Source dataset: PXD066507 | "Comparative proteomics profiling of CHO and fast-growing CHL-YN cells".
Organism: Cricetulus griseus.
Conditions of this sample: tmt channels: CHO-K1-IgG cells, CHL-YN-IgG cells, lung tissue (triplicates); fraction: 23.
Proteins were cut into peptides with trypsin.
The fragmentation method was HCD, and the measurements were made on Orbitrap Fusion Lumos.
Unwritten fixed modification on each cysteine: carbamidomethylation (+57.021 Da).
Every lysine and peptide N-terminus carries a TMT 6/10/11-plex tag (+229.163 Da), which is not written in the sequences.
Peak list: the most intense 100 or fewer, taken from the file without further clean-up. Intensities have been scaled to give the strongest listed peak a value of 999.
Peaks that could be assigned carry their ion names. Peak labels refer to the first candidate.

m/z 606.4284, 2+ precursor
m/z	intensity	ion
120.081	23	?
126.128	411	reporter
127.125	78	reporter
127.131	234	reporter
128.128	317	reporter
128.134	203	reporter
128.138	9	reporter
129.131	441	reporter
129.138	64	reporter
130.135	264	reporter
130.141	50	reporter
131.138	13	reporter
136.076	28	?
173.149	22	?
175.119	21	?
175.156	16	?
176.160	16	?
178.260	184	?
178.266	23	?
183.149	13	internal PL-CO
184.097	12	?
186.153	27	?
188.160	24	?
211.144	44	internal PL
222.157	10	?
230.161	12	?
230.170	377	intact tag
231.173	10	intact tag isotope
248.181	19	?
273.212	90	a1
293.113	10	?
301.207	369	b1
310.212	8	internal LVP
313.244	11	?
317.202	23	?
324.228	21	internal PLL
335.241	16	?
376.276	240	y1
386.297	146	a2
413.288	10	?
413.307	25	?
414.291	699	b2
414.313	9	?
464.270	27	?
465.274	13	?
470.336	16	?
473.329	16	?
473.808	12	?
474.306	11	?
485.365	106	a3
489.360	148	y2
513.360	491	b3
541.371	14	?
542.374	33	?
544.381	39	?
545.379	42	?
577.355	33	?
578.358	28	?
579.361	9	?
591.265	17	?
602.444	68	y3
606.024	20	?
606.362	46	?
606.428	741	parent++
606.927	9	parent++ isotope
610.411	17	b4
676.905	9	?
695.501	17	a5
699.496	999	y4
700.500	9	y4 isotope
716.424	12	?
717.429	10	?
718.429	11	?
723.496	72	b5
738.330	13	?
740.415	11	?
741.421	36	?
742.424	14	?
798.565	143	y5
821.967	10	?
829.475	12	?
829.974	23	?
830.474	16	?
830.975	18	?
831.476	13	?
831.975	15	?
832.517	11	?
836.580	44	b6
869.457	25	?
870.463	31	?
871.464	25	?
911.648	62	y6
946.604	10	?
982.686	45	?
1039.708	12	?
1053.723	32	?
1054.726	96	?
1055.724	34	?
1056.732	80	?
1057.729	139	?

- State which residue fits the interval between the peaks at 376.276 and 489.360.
  The gap amounts to 113.084; the matching residue is leucine or isoleucine (L/I) at residue mass 113.084.

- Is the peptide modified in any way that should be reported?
  No, nothing to report.

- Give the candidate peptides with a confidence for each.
  ALVPLLK - firm, 99%
Further peaks fit a co-eluting peptide: SFLYEIVSNKR, 3+, precursor 605.36. Ions: y1 = 175.119, b2 = 464.270, b3 = 577.355, b4 = 740.415, y5 = 832.517, b5 = 869.457